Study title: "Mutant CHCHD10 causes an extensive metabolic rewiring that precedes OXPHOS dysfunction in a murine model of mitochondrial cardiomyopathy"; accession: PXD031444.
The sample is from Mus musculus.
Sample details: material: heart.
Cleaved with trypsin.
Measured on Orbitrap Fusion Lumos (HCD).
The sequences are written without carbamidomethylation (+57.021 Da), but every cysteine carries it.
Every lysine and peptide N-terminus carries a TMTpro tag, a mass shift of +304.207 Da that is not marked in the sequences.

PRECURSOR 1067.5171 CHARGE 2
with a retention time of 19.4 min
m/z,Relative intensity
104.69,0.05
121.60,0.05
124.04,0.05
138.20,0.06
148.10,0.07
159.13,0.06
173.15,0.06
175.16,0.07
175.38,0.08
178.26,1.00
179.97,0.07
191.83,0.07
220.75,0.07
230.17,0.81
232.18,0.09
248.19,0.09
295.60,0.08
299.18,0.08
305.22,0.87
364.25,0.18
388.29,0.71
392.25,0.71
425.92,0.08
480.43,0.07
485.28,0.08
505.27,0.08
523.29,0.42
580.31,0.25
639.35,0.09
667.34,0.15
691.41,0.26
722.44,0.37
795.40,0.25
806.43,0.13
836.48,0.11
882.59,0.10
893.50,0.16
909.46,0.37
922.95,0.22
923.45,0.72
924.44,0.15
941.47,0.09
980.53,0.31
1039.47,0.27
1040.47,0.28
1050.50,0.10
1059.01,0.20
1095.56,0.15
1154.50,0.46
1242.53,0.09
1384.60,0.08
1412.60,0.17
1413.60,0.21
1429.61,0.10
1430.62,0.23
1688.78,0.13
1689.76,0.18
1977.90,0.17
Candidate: SMGSQEDDSGNKPSS
Assignment confidence: confident, 99%
Precursor mass error: +2.6 ppm | Protein match: COP9 signalosome complex subunit 3 (Cops3, O88543) | Precursor neutral mass: 2133.020 Da | Termini: one end was not made by the enzyme
Peak annotations: 305.22 [intact tag], 364.25 [a1], 392.25 [b1], 505.27 [b2-H2O], 523.29 [b2], 580.31 [b3], 639.35 [a4], 667.34 [b4], 691.41 [internal SGNK], 722.44 [y4], 795.40 [b5], 836.48 [y5], 893.50 [y6], 922.95 [b12 2+], 924.44 [b6], 980.53 [y7], 1039.47 [b7], 1040.47 [b7 iso1], 1059.01 [prec-NH3 2+], 1095.56 [y8], 1154.50 [b8], 1384.60 [a11], 1412.60 [b11], 1413.60 [b11 iso1]